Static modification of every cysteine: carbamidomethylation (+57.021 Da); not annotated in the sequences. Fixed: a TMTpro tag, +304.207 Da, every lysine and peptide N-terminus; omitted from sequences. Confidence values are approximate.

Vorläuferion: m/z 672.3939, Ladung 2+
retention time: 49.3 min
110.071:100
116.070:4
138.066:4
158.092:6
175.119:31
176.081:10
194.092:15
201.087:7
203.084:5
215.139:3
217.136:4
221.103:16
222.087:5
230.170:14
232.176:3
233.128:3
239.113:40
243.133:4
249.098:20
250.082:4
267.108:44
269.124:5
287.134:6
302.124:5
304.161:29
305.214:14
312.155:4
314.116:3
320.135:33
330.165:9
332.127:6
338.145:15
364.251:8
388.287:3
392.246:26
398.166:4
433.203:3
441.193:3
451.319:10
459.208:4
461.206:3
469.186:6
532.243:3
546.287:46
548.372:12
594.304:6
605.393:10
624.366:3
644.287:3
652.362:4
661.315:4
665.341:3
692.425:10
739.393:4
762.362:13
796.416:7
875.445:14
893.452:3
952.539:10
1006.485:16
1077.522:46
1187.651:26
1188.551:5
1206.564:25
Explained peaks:
451.319 y1
548.372 y2
605.393 y3
692.425 y4
952.539 y6
392.246 b1
652.362 b3
739.393 b4
796.416 b5
364.251 a1
624.366 a3
305.214 cleaved tag
Candidate sequences:
1) SPYSGPK - 90%
Modified residues: only the fixed ones; Monoisotopic mass: 1342.7742 Da; Precursor error: -0.7 ppm; Source protein: RNA-binding protein 39 (Rbm39, Q8VH51); Residues whose order the peaks leave open: P2-Y3

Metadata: The sample analysed here came from Mus musculus. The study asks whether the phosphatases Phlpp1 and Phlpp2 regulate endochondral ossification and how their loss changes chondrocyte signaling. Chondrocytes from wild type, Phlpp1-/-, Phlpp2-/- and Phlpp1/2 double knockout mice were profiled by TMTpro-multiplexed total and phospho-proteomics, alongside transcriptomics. Conditions of this sample: material: chondrocytes; extract: total protein (unenriched); fraction: 10. Enzyme: trypsin. Analysis was carried out on Orbitrap Fusion Lumos.